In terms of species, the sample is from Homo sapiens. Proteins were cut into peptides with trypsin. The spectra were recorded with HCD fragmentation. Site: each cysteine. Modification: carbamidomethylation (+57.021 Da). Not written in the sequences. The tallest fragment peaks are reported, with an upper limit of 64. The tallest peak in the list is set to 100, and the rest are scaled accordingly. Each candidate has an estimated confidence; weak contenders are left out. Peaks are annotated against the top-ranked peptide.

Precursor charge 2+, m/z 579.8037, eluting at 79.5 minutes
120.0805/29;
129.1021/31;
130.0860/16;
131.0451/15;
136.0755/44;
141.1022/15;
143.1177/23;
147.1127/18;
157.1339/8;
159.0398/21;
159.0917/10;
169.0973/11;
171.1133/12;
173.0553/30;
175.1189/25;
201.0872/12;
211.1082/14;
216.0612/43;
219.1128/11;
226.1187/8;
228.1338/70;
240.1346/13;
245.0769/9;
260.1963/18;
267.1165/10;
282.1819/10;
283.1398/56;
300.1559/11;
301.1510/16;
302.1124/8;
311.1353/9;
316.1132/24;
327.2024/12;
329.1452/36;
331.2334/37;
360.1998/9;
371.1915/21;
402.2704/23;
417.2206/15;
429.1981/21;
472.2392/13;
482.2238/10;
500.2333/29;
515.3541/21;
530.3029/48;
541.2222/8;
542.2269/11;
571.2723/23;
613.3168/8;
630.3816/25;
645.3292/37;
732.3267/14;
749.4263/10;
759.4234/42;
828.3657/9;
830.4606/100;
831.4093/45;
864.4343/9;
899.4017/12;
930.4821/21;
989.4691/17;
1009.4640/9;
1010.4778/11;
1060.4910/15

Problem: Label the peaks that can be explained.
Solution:
- 147.1127: y1 +K
- 260.1963: y2 +L
- 331.2334: y3 +A
- 402.2704: y4 +A
- 515.3541: y5 +L
- 630.3816: y6 +D
- 759.4234: y7 +E
- 830.4606: y8 +A
- 159.0398: b1 +[Carbamyl]-D
- 216.0612: b2 +G
- 329.1452: b3 +L
- 828.3657: b8
- 899.4017: b9 +A
- 129.1021: y1-H2O
- 130.0860: y1-NH3
- 311.1353: b3-H2O
- 131.0451: a1
- 301.1510: a3
- 300.1559: internal DLA
- 316.1132: internal AED
- 371.1915: internal GLAE
- 429.1981: internal LAED

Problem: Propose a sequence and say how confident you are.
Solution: {"[Carbamyl]-DGLAEDLAALK": "very high"}

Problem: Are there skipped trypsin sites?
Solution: No.

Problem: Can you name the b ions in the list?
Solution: b1, b2, b3, b8 and b9.

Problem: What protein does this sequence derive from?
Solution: Peripherin (PRPH, P41219), residues 170 to 180.